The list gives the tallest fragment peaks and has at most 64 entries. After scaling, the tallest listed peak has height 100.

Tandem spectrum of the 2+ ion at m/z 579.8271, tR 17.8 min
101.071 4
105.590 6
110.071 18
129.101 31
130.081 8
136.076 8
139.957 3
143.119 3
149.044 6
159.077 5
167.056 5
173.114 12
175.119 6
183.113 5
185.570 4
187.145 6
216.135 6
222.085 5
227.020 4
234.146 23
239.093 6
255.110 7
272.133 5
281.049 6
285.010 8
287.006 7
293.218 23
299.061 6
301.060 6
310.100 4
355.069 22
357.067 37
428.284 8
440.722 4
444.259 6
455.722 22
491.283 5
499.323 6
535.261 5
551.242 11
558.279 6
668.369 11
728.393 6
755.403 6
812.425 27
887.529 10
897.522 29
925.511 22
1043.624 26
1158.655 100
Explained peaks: y1-H2O 129.101 | y2-H2O 216.135 | y2 234.146 | b2-NH3 255.110 | b2 272.133 | y9++ 444.259 | y5 491.283 | b6 668.369 | b7 755.403 | b8 812.425 | y9 887.529 | b9 925.511 | y10 1043.624 | precursor 1158.655
Ranked matches:
- DRPTVVSGLSK - very strong
Formula: C49H87N15O17 | Calculated mass: 1157.6404 Da | Error: -0.7 ppm | Matched intensity: 46% | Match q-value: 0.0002 | Stretches of unproven order: P3-V6, S10-K11

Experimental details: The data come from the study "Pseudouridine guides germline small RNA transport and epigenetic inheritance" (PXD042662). The sample was prepared from Arabidopsis thaliana. Conditions of this sample: extract: anti-GFP immunoprecipitation. Protein digestion was performed with trypsin. Run on Orbitrap Exploris 480.